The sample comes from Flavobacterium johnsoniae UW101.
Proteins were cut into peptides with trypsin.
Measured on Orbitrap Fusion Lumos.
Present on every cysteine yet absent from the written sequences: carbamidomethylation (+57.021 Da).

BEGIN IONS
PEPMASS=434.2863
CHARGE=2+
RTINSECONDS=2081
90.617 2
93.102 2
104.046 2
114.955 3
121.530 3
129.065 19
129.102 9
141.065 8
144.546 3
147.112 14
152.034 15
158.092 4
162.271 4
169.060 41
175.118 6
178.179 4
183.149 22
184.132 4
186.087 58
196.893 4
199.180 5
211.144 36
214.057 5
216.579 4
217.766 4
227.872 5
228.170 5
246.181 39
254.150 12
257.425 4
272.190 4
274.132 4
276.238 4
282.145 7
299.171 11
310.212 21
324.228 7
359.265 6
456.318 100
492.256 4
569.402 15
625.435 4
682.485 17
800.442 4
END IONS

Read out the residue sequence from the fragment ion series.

Precursor record: m/z 434.2863 | charge 2+ | neutral mass 866.558 Da.

y ladder as read from the C-terminus, with water plus a proton (19.018) as the base:
y1 147.112: +128.094 = K
y2 246.181: +99.069 = V
y3 359.265: +113.084 = L/I
y4 456.318: +97.053 = P
y5 569.402: +113.084 = L/I
y6 682.485: +113.083 = L/I
End of the y ladder to MH+: 185.08 = a mass that would fit A + N, or G + Q

b series from the N-terminal end, starting value H+ (1.007):
b2 186.087: +185.080 = a mass that would fit A + N, or G + Q
b3 299.171: +113.084 = L/I

Result: <185.080>LLPLVK, incomplete where a mass is shown. I and L are not distinguished.

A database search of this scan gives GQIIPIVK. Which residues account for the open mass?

The gap of 185.080 is GQ, calculated 185.080.
Its calculated mass is 866.559 Da, and the precursor gives 866.558.

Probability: 0.99
Annotation: y1-H2O 129.102, y1 147.112, a2 158.092, b2-NH3 169.060, internal IP-CO 183.149, b2 186.087, internal IP 211.144, y2-H2O 228.170, y2 246.181, b3-NH3 282.145, b3 299.171, internal PIV 310.212, internal IIP 324.228, y3 359.265, y4 456.318, y5 569.402, y6 682.485